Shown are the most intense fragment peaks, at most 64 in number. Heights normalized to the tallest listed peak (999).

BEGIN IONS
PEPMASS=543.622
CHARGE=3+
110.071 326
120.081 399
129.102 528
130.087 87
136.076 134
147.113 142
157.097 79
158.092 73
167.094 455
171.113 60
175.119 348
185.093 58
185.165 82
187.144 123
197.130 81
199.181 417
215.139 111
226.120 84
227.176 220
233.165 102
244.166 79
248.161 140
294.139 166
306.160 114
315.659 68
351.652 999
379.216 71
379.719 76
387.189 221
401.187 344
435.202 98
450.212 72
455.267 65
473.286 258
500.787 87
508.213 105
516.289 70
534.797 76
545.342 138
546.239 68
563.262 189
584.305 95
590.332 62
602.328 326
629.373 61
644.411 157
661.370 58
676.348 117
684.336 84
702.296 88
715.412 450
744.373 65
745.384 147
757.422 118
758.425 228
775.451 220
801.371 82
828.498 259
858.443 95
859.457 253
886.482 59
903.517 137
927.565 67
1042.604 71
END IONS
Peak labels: 110.071 [imm. H], 157.097 [PS-CO internal], 158.092 [y1-NH3], 167.094 [a1], 171.113 [GL internal], 175.119 [y1], 185.093 [PS internal], 199.181 [IL-CO internal], 227.176 [IL internal], 294.139 [b5++], 351.652 [b6++], 401.187 [b7++], 450.212 [b4], 473.286 [y5], 508.213 [PSAHD internal], 590.332 [y11++], 602.328 [y6], 702.296 [b6], 715.412 [y7], 801.371 [b7], 828.498 [y8], 927.565 [y9], 1042.604 [y10]
Peptide: H[Carbamidomethyl]PSAHDVILEGAGLR, probability 0.50; alternatively [Carbamidomethyl]-HPSAHDVILEGAGLR, probability 0.20
These differ only in where the modification sits.
Precursor neutral mass: 1627.844 Da

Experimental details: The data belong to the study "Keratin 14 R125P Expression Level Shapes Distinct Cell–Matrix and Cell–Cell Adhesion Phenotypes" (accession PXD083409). Sample source (organism): Homo sapiens. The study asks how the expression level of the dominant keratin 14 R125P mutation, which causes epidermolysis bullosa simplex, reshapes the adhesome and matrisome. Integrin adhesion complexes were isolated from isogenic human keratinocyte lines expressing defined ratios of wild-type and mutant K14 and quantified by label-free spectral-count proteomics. The sample: material: integrin adhesion complexes from keratinocytes; time: 72 h culture; extract: DTBP-crosslinked integrin adhesion complex isolation, in-gel trypsin digestion. The digestion used trypsin. The peptides were measured on Q Exactive HF.